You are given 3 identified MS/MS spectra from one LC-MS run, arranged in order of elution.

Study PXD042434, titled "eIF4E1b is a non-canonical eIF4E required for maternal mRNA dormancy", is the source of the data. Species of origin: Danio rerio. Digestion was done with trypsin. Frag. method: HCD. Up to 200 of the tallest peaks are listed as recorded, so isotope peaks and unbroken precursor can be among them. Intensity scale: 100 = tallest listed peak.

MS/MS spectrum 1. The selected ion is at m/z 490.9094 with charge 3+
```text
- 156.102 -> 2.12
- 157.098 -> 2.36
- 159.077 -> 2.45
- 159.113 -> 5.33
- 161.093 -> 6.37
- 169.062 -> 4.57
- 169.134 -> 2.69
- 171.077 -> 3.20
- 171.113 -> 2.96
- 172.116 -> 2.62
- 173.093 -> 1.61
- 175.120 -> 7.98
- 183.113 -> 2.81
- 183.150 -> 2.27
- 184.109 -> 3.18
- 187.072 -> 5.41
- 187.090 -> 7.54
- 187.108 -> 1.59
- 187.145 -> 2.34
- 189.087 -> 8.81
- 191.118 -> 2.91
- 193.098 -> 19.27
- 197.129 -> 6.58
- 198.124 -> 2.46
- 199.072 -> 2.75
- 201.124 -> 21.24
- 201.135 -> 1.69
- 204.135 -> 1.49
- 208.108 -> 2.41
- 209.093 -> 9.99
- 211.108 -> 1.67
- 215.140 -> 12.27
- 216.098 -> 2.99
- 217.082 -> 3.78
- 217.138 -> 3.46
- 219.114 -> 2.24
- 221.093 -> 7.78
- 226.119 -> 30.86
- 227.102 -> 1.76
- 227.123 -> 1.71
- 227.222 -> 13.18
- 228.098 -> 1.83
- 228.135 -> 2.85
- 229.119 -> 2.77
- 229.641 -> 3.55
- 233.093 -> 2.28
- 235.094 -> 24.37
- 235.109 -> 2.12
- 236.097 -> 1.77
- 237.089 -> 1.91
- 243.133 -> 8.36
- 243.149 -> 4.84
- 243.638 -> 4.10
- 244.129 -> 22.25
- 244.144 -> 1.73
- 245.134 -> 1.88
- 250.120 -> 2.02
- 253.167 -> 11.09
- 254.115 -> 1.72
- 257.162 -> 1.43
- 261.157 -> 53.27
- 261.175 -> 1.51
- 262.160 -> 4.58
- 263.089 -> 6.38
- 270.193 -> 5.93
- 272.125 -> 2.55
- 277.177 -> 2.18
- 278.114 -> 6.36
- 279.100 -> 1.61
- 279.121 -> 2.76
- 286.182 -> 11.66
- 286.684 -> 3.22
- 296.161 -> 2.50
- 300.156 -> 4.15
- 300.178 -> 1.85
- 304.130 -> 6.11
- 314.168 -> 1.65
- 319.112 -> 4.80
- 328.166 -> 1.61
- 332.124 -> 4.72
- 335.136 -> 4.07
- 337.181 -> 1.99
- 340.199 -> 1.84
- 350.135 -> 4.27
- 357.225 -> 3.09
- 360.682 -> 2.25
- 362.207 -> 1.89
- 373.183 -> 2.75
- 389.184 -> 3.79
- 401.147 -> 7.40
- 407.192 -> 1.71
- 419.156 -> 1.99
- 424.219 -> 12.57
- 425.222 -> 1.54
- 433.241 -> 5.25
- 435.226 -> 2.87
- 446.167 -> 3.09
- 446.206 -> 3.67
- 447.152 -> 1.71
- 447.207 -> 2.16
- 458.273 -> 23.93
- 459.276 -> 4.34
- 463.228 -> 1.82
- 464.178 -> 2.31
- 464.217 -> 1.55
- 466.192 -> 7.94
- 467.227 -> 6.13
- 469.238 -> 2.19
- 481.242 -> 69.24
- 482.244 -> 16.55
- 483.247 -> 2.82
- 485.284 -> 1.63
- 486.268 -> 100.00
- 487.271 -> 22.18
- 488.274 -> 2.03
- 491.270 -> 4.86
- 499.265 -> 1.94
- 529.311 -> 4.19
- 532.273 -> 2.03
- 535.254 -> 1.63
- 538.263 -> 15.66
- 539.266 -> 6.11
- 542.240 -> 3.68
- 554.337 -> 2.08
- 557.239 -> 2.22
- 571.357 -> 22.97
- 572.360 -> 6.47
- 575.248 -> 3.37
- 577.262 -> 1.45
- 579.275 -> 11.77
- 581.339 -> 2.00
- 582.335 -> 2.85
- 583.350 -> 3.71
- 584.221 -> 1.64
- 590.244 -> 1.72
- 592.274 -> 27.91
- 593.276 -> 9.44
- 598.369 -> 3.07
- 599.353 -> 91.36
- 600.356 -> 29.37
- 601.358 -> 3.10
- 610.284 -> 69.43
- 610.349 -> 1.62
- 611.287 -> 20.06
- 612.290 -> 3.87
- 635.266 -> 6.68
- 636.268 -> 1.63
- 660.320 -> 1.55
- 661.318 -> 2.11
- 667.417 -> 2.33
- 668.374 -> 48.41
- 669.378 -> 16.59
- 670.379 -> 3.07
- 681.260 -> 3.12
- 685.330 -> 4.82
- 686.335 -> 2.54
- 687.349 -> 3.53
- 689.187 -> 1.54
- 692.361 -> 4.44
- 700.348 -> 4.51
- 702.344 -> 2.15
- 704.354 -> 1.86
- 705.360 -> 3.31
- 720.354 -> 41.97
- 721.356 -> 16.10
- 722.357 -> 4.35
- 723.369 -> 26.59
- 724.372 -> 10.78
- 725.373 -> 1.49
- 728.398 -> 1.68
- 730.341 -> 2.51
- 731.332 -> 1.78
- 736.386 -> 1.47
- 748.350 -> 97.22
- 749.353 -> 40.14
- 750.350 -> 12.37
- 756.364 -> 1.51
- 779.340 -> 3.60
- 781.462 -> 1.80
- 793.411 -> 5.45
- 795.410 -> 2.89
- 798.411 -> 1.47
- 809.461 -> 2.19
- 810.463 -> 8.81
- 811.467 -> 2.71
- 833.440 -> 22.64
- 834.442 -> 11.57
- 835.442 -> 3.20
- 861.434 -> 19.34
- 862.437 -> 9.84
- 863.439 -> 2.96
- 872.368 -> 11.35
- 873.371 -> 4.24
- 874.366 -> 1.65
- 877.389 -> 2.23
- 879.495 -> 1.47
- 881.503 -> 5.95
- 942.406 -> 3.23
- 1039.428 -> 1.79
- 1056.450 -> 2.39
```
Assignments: [(159.077, "EG-CO internal"), (169.062, "EG-H2O internal"), (187.072, "EG internal"), (189.087, "SE-CO internal"), (193.098, "GY-CO internal"), (199.072, "SE-H2O internal"), (215.140, "EL-CO internal"), (217.082, "SE internal"), (221.093, "GY internal"), (235.094, "LC[+45.9877]-CO internal"), (236.097, "LC[+45.9877]-CO internal isotope"), (243.133, "EL internal"), (243.638, "b4 2+"), (244.129, "y2-NH3"), (245.134, "y2-NH3 isotope"), (250.120, "YN-CO internal"), (253.167, "b2-NH3"), (261.157, "y2"), (262.160, "y2 isotope"), (263.089, "LC[+45.9877] internal"), (270.193, "b2"), (278.114, "YN internal"), (300.156, "LEG internal"), (300.178, "b5 2+"), (332.124, "EGY-H2O internal"), (335.136, "GYN internal"), (340.199, "b3-NH3"), (350.135, "EGY internal"), (357.225, "b3"), (373.183, "RSE internal"), (407.192, "y3-NH3"), (424.219, "y3"), (425.222, "y3 isotope"), (458.273, "a4"), (459.276, "a4 isotope"), (463.228, "y4-H2O"), (464.178, "EGYN internal"), (464.217, "y4-NH3"), (469.238, "b4-NH3"), (481.242, "y4"), (482.244, "y4 isotope"), (483.247, "y4 2nd isotope"), (486.268, "b4"), (487.271, "b4 isotope"), (488.274, "b4 2nd isotope"), (571.357, "a5"), (572.360, "a5 isotope"), (581.339, "b5-H2O"), (592.274, "y5-H2O"), (593.276, "y5-H2O isotope"), (599.353, "b5"), (600.356, "b5 isotope"), (601.358, "b5 2nd isotope"), (610.284, "y5"), (611.287, "y5 isotope"), (612.290, "y5 2nd isotope"), (705.360, "y6-H2O"), (720.354, "a6"), (721.356, "a6 isotope"), (722.357, "a6 2nd isotope"), (723.369, "y6"), (724.372, "y6 isotope"), (725.373, "y6 2nd isotope"), (730.341, "b6-H2O"), (748.350, "b6"), (749.353, "b6 isotope"), (750.350, "b6 2nd isotope"), (833.440, "a7"), (834.442, "a7 isotope"), (835.442, "a7 2nd isotope"), (861.434, "b7"), (862.437, "b7 isotope"), (863.439, "b7 2nd isotope"), (872.368, "y7"), (873.371, "y7 isotope")]
Peptide call: LRSELC[+45.9877]LEGYNK
Probability: 90%

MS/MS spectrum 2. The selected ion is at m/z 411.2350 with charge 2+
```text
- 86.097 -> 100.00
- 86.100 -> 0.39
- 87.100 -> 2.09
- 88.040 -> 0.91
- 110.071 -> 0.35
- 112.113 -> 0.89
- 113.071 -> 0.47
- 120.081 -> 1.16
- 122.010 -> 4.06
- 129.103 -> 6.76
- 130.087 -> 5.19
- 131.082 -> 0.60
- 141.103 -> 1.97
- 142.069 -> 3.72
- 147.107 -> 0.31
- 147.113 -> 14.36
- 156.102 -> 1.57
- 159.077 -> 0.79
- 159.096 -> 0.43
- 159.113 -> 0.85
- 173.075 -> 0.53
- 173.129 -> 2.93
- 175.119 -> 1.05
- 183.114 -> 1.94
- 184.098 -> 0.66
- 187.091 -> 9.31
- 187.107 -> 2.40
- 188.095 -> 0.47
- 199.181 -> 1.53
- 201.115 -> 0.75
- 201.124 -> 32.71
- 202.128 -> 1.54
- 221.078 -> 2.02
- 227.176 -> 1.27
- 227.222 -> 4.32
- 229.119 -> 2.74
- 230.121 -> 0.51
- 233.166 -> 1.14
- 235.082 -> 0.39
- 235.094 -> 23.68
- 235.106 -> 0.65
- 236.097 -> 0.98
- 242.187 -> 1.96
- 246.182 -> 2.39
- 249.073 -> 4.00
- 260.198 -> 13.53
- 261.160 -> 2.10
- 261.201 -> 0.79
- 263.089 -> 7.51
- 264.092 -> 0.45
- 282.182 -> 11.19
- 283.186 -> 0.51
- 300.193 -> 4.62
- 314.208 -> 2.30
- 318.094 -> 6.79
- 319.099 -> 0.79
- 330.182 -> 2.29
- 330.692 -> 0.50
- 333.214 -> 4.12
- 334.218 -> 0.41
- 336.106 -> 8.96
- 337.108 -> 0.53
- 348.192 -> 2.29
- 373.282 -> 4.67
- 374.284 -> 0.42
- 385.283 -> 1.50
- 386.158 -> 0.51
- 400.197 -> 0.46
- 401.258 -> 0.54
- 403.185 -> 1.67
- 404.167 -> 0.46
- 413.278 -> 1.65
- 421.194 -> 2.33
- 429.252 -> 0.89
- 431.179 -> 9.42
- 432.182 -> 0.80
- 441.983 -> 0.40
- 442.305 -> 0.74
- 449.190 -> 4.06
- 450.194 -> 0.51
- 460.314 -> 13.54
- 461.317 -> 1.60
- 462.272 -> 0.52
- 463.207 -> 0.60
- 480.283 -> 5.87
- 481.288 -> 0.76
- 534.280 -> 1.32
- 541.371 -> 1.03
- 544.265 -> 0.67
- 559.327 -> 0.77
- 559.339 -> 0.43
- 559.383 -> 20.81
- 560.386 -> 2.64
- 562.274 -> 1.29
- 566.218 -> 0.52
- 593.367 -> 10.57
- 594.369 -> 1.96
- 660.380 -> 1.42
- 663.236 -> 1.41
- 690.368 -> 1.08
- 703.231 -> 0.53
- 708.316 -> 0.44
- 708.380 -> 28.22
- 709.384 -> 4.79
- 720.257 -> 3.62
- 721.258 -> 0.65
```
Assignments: [(86.097, "imm(L/I)"), (87.100, "imm(L/I) isotope"), (129.103, "y1-H2O"), (130.087, "y1-NH3"), (147.113, "y1"), (159.113, "VS-CO internal"), (173.129, "SL-CO internal"), (183.114, "SL-H2O internal"), (187.107, "VS internal"), (199.181, "LL-CO internal"), (201.124, "SL internal"), (202.128, "SL internal isotope"), (221.078, "C[+45.9877]V-CO internal"), (227.176, "LL internal"), (235.094, "a2"), (236.097, "a2 isotope"), (242.187, "y2-H2O"), (249.073, "C[+45.9877]V internal"), (260.198, "y2"), (261.201, "y2 isotope"), (263.089, "b2"), (264.092, "b2 isotope"), (282.182, "VSL-H2O internal"), (283.186, "VSL-H2O internal isotope"), (300.193, "VSL internal"), (314.208, "SLL internal"), (318.094, "C[+45.9877]VS-H2O internal"), (319.099, "C[+45.9877]VS-H2O internal isotope"), (336.106, "C[+45.9877]VS internal"), (337.108, "C[+45.9877]VS internal isotope"), (373.282, "y3"), (374.284, "y3 isotope"), (413.278, "VSLL internal"), (421.194, "a4"), (431.179, "b4-H2O"), (432.182, "b4-H2O isotope"), (442.305, "y4-H2O"), (449.190, "b4"), (450.194, "b4 isotope"), (460.314, "y4"), (461.317, "y4 isotope"), (534.280, "a5"), (541.371, "y5-H2O"), (544.265, "b5-H2O"), (559.383, "y5"), (560.386, "y5 isotope"), (562.274, "b5"), (690.368, "y6-H2O"), (708.380, "y6"), (709.384, "y6 isotope")]
Peptide call: LC[+45.9877]VSLLK
Probability: 90%

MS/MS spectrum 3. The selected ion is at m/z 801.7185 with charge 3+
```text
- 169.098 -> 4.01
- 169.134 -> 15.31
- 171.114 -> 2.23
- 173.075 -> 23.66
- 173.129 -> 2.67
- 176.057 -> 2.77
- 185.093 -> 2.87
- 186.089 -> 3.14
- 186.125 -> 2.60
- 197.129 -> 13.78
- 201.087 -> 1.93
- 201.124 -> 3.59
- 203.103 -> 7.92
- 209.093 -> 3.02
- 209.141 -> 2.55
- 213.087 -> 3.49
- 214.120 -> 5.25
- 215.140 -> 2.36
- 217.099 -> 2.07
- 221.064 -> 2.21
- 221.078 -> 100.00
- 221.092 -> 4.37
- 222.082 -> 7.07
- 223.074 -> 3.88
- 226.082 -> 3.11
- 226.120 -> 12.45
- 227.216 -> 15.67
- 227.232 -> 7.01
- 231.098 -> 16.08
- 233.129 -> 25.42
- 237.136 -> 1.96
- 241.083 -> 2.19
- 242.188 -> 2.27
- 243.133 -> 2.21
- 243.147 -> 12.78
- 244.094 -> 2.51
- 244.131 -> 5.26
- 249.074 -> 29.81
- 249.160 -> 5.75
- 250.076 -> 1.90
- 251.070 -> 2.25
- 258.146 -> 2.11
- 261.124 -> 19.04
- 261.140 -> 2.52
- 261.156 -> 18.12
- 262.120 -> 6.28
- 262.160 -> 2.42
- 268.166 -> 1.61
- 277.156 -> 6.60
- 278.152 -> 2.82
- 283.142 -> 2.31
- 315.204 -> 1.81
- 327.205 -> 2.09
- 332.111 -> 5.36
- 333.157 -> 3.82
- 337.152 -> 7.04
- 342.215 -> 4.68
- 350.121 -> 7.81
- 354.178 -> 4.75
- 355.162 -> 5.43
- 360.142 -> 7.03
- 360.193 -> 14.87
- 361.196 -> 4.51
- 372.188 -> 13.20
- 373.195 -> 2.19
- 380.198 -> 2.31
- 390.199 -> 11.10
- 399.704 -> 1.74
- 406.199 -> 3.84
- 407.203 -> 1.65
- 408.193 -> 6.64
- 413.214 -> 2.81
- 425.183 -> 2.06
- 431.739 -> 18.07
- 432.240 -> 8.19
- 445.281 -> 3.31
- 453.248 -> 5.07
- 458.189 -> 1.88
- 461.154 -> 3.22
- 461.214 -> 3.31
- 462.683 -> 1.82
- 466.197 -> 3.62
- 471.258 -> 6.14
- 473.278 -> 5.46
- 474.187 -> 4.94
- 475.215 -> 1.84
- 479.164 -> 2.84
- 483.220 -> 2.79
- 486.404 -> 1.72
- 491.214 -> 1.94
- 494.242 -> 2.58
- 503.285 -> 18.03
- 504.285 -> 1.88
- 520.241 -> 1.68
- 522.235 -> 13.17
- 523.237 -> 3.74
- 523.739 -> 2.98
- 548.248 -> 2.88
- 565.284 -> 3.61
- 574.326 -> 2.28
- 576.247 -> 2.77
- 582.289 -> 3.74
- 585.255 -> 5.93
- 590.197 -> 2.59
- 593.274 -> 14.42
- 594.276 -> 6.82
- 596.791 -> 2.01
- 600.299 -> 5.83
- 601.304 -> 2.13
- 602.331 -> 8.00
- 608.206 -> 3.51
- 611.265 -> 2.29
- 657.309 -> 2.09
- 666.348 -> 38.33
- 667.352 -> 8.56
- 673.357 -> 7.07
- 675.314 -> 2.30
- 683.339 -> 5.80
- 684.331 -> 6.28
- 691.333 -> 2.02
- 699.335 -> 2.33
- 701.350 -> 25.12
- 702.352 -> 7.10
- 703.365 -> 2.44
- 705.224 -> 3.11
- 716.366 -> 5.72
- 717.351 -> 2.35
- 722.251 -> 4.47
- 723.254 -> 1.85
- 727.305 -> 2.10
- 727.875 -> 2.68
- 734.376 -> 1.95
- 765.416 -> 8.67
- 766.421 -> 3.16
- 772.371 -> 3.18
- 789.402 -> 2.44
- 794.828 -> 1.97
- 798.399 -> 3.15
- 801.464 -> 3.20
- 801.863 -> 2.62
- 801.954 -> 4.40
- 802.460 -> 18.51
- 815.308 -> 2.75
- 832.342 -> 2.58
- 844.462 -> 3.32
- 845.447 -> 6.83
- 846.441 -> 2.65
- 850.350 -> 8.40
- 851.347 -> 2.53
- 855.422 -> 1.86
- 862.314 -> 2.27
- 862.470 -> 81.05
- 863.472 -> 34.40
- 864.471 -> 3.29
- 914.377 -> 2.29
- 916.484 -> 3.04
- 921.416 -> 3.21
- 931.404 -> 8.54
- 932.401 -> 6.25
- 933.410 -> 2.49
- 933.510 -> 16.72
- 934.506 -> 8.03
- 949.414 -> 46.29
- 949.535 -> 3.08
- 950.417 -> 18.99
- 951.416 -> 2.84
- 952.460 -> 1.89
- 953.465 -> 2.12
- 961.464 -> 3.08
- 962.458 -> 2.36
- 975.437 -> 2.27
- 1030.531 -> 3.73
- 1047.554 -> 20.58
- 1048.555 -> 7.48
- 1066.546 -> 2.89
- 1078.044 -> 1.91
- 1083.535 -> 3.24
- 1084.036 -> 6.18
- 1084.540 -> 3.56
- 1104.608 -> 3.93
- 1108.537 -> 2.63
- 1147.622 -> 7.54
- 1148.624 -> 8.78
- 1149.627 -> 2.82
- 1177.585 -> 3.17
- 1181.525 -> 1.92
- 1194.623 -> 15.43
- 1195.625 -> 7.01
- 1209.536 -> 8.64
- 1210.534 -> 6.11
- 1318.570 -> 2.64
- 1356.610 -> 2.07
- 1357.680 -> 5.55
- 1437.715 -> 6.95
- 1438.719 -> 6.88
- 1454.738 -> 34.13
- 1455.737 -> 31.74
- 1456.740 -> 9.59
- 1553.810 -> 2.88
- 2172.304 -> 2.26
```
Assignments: [(169.098, "AP internal"), (169.134, "VP-CO internal"), (173.129, "VT-CO internal"), (186.089, "NA internal"), (197.129, "VP internal"), (201.124, "VT internal"), (203.103, "TE-CO internal"), (213.087, "TE-H2O internal"), (215.140, "LE-CO internal"), (221.078, "a2"), (222.082, "a2 isotope"), (226.082, "EN-H2O internal"), (231.098, "TE internal"), (233.129, "PY-CO internal"), (243.133, "LE internal"), (243.147, "y2-H2O"), (244.094, "EN internal"), (244.131, "y2-NH3"), (249.074, "b2"), (249.160, "YL-CO internal"), (250.076, "b2 isotope"), (261.124, "PY internal"), (261.156, "y2"), (262.120, "FN internal"), (262.160, "y2 isotope"), (268.166, "APV internal"), (277.156, "YL internal"), (283.142, "NAP internal"), (332.111, "b3-H2O"), (333.157, "FNA internal"), (342.215, "NKV internal"), (350.121, "b3"), (360.142, "TEE internal"), (360.193, "VPY internal"), (361.196, "VPY internal isotope"), (372.188, "y3-H2O"), (373.195, "y3-H2O isotope"), (390.199, "y3"), (406.199, "YLE internal"), (407.203, "YLE internal isotope"), (408.193, "PYF internal"), (425.183, "YFN internal"), (431.739, "y7 2+"), (432.240, "y7 2+ isotope"), (461.154, "b4-H2O"), (471.258, "ENKV internal"), (473.278, "PVYL internal"), (474.187, "TEEN internal"), (475.215, "b8 2+"), (479.164, "b4"), (503.285, "y4"), (504.285, "y4 isotope"), (520.241, "YLEN internal"), (522.235, "PYFN internal"), (523.237, "PYFN internal isotope"), (590.197, "b5-H2O"), (593.274, "PYFNA internal"), (594.276, "PYFNA internal isotope"), (608.206, "b5"), (666.348, "y5"), (667.352, "y5 isotope"), (705.224, "b6-NH3"), (716.366, "PVYLEN internal"), (722.251, "b6"), (723.254, "b6 isotope"), (727.305, "b12-NH3 2+"), (727.875, "y12 2+"), (765.416, "y6"), (766.421, "y6 isotope"), (832.342, "b7-H2O"), (844.462, "y7-H2O"), (845.447, "y7-NH3"), (850.350, "b7"), (851.347, "b7 isotope"), (862.470, "y7"), (863.472, "y7 isotope"), (864.471, "y7 2nd isotope"), (916.484, "y8-NH3"), (921.416, "a8"), (931.404, "b8-H2O"), (932.401, "b8-H2O isotope"), (933.410, "b8-H2O 2nd isotope"), (933.510, "y8"), (934.506, "y8 isotope"), (949.414, "b8"), (950.417, "b8 isotope"), (951.416, "b8 2nd isotope"), (1030.531, "y9-NH3"), (1047.554, "y9"), (1048.555, "y9 isotope"), (1078.044, "y18 2+"), (1177.585, "y10-NH3"), (1194.623, "y10"), (1195.625, "y10 isotope"), (1209.536, "b10"), (1210.534, "b10 isotope"), (1356.610, "b11"), (1357.680, "y11"), (1437.715, "y12-NH3"), (1438.719, "y12-NH3 isotope"), (1454.738, "y12"), (1455.737, "y12 isotope"), (1456.740, "y12 2nd isotope"), (1553.810, "y13")]
Peptide call: C[+45.9877]VTEENKVPYFNAPVYLENK
Probability: 90%